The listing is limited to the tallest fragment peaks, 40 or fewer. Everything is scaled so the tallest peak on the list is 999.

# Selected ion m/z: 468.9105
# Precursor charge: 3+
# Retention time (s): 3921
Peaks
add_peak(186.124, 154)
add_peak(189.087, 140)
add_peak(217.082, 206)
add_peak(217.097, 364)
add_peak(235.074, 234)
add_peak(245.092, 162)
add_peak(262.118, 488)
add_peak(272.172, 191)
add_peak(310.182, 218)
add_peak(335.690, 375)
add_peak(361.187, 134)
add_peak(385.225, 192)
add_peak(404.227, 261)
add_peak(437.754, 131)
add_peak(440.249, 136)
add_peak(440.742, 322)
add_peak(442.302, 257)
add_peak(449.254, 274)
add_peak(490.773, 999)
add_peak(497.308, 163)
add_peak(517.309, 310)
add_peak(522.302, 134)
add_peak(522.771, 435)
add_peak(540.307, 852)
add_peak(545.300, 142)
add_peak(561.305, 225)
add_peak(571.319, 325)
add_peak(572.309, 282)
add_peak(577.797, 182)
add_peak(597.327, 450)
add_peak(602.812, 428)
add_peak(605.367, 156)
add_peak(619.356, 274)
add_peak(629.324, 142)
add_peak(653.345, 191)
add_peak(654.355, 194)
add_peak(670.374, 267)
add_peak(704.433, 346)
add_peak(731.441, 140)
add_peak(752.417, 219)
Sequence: FNVM[+15.9949]QVGQGRPR (confidence 0.99)
Elemental formula: C59H97N21O17S; Intensity explained: 54%; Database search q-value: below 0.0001; Species: Chlorobaculum tepidum; Neutral mass: 1403.710 Da; Order not fixed by the main ion series: G7-R10, P11-R12
Peaks accounted for:
y9-CH4SO(2+): 490.773
y10-CH4SO(2+): 540.307
b2: 262.118
y11-CH4SO(2+): 597.327
y9(2+): 522.771
y6(2+): 335.690
y8-NH3(2+): 440.742
y10(2+): 572.309
y8(2+): 449.254
y6: 670.374
y7-NH3: 752.417
y7(2+): 385.225
y2: 272.172
y6-NH3: 653.345
b2-NH3: 245.092
y11(2+): 629.324
b3: 361.187

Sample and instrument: The specimen is from Chlorobaculum tepidum TLS. The sample: material: whole cell lysate; time: 40 hours post incubation. Proteolysis was carried out with trypsin. These are HCD spectra.